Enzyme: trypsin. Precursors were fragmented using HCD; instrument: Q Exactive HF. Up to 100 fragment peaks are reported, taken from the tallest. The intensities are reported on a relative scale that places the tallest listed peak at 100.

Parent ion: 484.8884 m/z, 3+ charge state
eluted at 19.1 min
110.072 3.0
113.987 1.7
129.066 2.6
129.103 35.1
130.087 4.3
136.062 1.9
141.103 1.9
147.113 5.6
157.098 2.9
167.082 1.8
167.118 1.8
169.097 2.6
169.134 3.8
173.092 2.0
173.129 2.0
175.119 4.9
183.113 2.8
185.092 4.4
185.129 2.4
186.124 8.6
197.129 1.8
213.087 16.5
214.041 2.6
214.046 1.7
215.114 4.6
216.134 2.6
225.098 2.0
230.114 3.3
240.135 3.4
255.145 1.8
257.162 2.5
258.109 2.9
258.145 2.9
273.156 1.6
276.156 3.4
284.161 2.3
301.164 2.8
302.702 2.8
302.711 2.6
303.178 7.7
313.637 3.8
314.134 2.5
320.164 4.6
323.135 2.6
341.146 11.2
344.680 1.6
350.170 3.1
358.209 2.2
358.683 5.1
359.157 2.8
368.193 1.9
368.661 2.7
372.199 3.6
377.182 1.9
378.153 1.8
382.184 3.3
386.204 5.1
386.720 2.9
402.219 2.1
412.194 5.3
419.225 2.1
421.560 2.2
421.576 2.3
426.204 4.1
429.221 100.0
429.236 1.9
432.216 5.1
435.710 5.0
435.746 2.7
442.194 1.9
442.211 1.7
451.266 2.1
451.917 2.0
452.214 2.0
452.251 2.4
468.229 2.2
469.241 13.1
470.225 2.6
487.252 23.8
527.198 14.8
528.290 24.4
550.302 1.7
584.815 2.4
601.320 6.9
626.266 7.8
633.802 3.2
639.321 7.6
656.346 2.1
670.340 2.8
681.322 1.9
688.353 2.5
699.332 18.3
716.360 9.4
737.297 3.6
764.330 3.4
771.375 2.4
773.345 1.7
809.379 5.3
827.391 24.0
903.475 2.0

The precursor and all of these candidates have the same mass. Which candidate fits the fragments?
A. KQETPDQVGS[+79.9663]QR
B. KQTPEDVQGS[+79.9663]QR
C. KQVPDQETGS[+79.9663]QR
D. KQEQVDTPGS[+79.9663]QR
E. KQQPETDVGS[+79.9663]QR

(A)
Matched ions (b and y): 11 for A, 7 for B, 4 for C, 5 for D and 7 for E.

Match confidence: 0.99
Interpreted peaks: 129.10 int(VG-CO), 157.10 int(VG), 175.12 y_1, 185.09 b_3-NH3²⁺, 213.09 int(PD), 215.11 y_4-H3PO4²⁺, 230.11 int(QE-CO), 240.14 b_2-NH3, 257.16 b_2, 258.11 int(QE), 303.18 y_2, 313.64 y_5²⁺, 314.13 int(TPD), 341.15 int(PDQ), 350.17 b_6²⁺, 358.21 a_3, 359.16 int(QET), 368.19 b_3-H2O, 368.66 y_6-H2O²⁺, 372.20 y_3-H3PO4, 386.20 b_3, 429.22 y_4-H3PO4, 442.19 int(TPDQ), 469.24 b_4-H2O, 470.23 b_4-NH3, 487.25 b_4, 527.20 y_4, 528.29 y_5-H3PO4, 626.27 y_5, 656.35 y_6-H3PO4, 681.32 b_6-H2O, 699.33 b_6, 737.30 y_6-NH3, 771.38 y_7-H3PO4, 809.38 b_7-H2O, 827.39 b_7